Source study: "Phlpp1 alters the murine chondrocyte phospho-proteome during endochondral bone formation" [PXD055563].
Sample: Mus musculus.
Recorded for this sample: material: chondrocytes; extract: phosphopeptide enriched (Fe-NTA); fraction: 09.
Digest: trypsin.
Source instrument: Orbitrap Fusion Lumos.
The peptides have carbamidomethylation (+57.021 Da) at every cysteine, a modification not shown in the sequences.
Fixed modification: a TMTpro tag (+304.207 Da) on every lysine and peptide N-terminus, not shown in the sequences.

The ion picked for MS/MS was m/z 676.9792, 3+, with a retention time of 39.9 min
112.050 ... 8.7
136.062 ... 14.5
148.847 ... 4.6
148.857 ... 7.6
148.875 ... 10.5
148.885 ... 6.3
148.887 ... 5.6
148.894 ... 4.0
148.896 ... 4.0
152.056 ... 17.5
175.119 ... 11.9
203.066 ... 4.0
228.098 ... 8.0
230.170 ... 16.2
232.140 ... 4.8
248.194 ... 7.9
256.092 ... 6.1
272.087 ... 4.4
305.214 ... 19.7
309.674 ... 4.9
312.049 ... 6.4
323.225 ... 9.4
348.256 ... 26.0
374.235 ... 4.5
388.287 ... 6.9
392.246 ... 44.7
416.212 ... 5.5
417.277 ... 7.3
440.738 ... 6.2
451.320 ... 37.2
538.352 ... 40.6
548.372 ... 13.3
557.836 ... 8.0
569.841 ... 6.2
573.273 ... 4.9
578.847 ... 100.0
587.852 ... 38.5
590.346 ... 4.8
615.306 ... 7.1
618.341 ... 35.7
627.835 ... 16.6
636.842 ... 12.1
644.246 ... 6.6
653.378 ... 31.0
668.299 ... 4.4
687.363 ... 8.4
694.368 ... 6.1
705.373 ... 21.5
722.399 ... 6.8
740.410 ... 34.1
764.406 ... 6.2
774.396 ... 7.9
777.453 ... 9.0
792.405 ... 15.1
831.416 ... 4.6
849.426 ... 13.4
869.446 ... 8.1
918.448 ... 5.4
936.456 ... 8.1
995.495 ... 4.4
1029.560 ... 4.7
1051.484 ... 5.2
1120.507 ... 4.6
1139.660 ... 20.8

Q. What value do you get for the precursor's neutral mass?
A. 2027.916 Da, calculated as (m/z − 1.00728) × 3.

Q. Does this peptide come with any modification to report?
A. Yes. To be listed: phosphorylation on S9.

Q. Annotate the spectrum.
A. 451.320 y1; 538.352 y2; 653.378 y3; 740.410 y4; 392.246 b1; 618.341 b3; 705.373 b4; 792.405 b5; 849.426 b6; 936.456 b7; 1051.484 b8; 722.399 y4-H2O; 440.738 y6-H3PO4 2+; 995.495 y7-H3PO4; 687.363 b4-H2O; 774.396 b5-H2O; 831.416 b6-H2O; 918.448 b7-H2O; 1120.507 b9-H3PO4; 590.346 a3; 764.406 a5; 203.066 internal SD; 305.214 tag ion

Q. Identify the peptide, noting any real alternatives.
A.
1. SPESSGSDS(+79.97)ASDSK: high, 95%

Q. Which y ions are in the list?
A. y1, y2, y3 and y4.